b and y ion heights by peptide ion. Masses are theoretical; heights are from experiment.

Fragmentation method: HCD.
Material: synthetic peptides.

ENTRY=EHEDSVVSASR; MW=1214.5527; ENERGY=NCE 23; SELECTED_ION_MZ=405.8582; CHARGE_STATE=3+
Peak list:
167.098=1 <y3++>
175.119=2 <y1+>
210.614=7 <y4++>
260.148=14 <y5++>
262.151=8 <y2+>
267.109=3 <b2+>
299.609=1 <b5++>
333.188=16 <y3+>
349.143=2 <b6++>
396.151=1 <b3+>
398.677=1 <b7++>
420.220=100 <y4+>
442.193=1 <b8++>
511.178=3 <b4+>
519.289=38 <y5+>
598.210=26 <b5+>
618.357=1 <y6+>
697.279=43 <b6+>
796.347=5 <b7+>

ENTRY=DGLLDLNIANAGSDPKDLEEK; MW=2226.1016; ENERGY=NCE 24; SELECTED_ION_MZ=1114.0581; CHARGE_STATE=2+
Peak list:
147.113=3 <y1+>
276.155=9 <y2+>
286.140=13 <b3+>
399.224=4 <b4+>
405.198=5 <y3+>
514.251=9 <b5+>
518.282=8 <y4+>
627.335=8 <b6+>
633.309=6 <y5+>
741.378=11 <b7+>
743.873=1 <y14++>
761.404=1 <y6+>
800.894=4 <y15++>
854.462=21 <b8+>
857.436=17 <y16++>
858.457=100 <y7+>
914.950=7 <y17++>
925.499=9 <b9+>
971.492=6 <y18++>
973.484=4 <y8+>
976.484=1 <b19++>
1028.034=2 <y19++>
1039.542=4 <b10+>
1041.005=3 <b20++>
1056.545=18 <y20++>
1060.516=5 <y9+>
1110.579=15 <b11+>
1117.537=17 <y10+>
1167.600=2 <b12+>
1188.574=10 <y11+>
1254.632=2 <b13+>
1302.617=13 <y12+>
1369.659=21 <b14+>
1373.654=23 <y13+>
1486.738=7 <y14+>
1594.807=1 <b16+>
1600.781=7 <y15+>
1709.834=3 <b17+>
1713.865=1 <y16+>
1822.918=2 <b18+>
1828.892=2 <y17+>
1951.961=2 <b19+>

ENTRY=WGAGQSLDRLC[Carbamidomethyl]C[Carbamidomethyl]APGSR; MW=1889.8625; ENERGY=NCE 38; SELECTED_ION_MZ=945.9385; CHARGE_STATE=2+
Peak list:
175.119=45 <y1+>
244.108=27 <b2+>
262.151=5 <y2+>
315.145=8 <b3+>
319.172=4 <y3+>
372.167=15 <b4+>
416.225=63 <y4+>
487.262=20 <y5+>
500.225=5 <b5+>
538.758=100 <y9++>
596.271=5 <y10++>
647.293=18 <y6+>
652.814=6 <y11++>
696.330=6 <y12++>
807.324=33 <y7+>
815.367=8 <b15++>
815.368=8 <b8+>
824.388=6 <y15++>
920.408=40 <y8+>
971.469=5 <b9+>
1076.509=6 <y9+>
1475.652=7 <b13+>

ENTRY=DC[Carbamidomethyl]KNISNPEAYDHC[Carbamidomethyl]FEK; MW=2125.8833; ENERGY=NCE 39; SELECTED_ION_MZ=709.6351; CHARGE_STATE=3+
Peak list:
147.113=64 <y1+>
276.065=54 <b2+>
276.155=24 <y2+>
404.160=25 <b3+>
423.224=31 <y3+>
499.705=12 <y7++>
518.203=69 <b4+>
565.251=10 <b10++>
583.254=88 <y4+>
631.287=32 <b5+>
648.272=25 <y10++>
718.319=19 <b6+>
720.313=100 <y5+>
832.362=31 <b7+>
835.340=40 <y6+>
998.404=53 <y7+>
1069.441=59 <y8+>
1198.483=21 <y9+>
1295.536=23 <y10+>

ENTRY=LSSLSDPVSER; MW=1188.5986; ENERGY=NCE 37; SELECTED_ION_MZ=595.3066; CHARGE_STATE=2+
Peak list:
175.119=8 <y1+>
201.123=12 <b2+>
288.155=4 <b3+>
294.161=2 <y5++>
304.162=1 <y2+>
351.674=1 <y6++>
391.194=4 <y3+>
395.190=1 <y7++>
401.239=1 <b4+>
451.733=1 <y8++>
488.271=1 <b5+>
490.262=2 <y4+>
587.315=100 <y5+>
603.298=1 <b6+>
702.342=6 <y6+>
789.374=20 <y7+>
902.458=5 <y8+>
989.490=10 <y9+>
1076.522=7 <y10+>